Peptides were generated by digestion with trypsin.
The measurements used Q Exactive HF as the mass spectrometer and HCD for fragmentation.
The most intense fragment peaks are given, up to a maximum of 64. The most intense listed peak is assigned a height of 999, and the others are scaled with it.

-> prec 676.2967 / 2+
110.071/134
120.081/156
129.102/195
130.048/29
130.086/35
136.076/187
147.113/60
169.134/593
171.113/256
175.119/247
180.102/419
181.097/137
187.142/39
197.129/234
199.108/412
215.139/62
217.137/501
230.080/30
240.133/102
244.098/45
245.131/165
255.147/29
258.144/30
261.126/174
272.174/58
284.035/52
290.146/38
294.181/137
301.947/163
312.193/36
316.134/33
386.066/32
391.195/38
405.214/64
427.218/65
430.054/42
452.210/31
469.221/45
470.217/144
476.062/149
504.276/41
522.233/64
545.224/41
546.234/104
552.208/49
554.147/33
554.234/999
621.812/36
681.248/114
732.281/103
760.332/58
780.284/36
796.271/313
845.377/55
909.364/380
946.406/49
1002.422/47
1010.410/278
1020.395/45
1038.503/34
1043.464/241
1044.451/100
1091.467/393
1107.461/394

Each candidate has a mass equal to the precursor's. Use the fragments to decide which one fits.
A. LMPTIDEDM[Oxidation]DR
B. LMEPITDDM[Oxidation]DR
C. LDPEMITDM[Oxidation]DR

Result: A, LMPTIDEDM[Oxidation]DR.

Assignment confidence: 99%
Peaks accounted for: 175.119 (y1); 290.146 (y2); 552.208 (y4); 681.248 (y5); 796.271 (y6); 909.364 (y7); 1010.410 (y8); 1107.461 (y9); 554.234 (y9^2+); 245.131 (b2); 732.281 (y6-CH4SO); 946.406 (y8-CH4SO); 1043.464 (y9-CH4SO); 522.233 (y9-CH4SO^2+); 545.224 (y9-H2O^2+); 217.137 (a2); 294.181 (int(PTI-H2O)); 312.193 (int(PTI)); 427.218 (int(PTID))